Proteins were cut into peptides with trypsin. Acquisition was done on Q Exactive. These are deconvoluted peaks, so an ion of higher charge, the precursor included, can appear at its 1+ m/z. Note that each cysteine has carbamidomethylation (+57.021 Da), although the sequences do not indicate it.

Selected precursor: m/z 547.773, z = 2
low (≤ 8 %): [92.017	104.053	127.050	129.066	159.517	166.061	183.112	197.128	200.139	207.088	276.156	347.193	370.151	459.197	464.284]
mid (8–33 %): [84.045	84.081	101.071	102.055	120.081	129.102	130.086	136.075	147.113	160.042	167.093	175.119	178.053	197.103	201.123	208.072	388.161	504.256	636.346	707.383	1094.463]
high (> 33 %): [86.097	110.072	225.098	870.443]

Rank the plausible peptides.
SHYAAFSVGR, probability 0.99

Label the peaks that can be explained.
110.072 = immonium H, 120.081 = immonium F, 136.075 = immonium Y, 175.119 = y1, 197.103 = a2, 207.088 = b2-H2O, 225.098 = b2, 370.151 = b3-H2O, 388.161 = b3, 459.197 = b4, 504.256 = y9^2, 636.346 = y6, 707.383 = y7, 870.443 = y8